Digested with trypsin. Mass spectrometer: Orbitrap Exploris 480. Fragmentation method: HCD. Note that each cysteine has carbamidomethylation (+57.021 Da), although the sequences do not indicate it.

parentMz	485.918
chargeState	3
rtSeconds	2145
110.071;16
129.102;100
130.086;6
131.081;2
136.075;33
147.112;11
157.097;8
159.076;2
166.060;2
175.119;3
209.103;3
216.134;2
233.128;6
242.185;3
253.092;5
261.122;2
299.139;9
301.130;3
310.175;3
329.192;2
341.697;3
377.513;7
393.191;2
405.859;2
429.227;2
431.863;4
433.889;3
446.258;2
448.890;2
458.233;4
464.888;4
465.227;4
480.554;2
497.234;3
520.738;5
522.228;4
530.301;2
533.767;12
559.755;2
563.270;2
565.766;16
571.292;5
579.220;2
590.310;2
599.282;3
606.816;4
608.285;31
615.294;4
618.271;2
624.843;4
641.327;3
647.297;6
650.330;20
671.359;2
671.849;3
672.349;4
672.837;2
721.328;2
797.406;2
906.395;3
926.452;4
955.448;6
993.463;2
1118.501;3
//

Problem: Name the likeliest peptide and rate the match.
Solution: GVSASKEDVHN[Deamidated]AIK
Confidence: 0.95

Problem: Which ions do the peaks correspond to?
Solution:
  147.112 y1
  446.258 y4
  341.697 y6^2+
  797.406 y7
  926.452 y8
  571.292 y10^2+
  606.816 y11^2+
  650.330 y12^2+
  433.889 y12^3+
  157.097 b2
  530.301 b6
  563.270 b11^2+
  130.086 y1-NH3
  242.185 y2-H2O
  429.227 y4-NH3
  641.327 b7-H2O
  993.463 b10-NH3
  497.234 b10-NH3^2+
  129.102 a2
  216.134 a3
  131.081 internal-SA-CO
  159.076 internal-SA
  253.092 internal-HN[Deamidated]
  110.071 immonium H